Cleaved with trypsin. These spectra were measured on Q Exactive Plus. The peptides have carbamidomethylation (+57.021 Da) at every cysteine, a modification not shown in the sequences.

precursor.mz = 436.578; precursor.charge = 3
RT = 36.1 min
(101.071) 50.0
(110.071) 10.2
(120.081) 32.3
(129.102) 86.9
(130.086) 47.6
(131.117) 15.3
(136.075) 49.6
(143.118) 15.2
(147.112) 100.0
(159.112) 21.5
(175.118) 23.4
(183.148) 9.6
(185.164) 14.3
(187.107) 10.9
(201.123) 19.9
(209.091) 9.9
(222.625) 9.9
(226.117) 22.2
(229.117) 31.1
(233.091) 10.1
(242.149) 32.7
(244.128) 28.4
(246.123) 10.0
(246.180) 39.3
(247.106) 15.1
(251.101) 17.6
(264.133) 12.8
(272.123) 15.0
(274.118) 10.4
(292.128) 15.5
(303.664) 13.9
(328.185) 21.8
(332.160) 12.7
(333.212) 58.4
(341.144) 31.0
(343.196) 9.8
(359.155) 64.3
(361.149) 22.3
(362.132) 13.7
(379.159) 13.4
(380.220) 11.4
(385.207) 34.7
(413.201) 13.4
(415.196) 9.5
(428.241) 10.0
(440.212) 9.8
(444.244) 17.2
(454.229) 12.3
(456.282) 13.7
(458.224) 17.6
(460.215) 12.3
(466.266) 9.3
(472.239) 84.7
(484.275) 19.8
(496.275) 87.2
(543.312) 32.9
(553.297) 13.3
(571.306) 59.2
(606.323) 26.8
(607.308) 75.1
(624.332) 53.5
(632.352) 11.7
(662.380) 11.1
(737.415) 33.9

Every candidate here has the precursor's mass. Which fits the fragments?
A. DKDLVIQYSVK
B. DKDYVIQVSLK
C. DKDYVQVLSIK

Candidate A: DKDLVIQYSVK. A count of matched b and y ions gives 10 for A, 3 for B and 3 for C.

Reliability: very strong
Fragment annotation: y1 147.112 | y2 246.180 | y3 333.212 | y4 496.275 | y5 624.332 | y6 737.415 | b2 244.128 | b3 359.155 | b4 472.239 | b5 571.306 | y1-H2O 129.102 | y1-NH3 130.086 | y5-H2O 606.323 | y5-NH3 607.308 | y5-H2O^2 303.664 | b2-H2O 226.117 | b3-H2O 341.144 | b4-H2O 454.229 | b5-H2O 553.297 | a4 444.244 | a5 543.312 | int SV-CO 159.112 | int SV 187.107 | int DL-CO 201.123 | int DL 229.117 | int YS-H2O 233.091 | int IQ 242.149 | int YS 251.101 | int QY-CO 264.133 | int QY 292.128 | int DLV 328.185 | int QYS-H2O 361.149 | int QYS 379.159 | int KDLV 456.282 | immonium Q 101.071 | immonium Y 136.075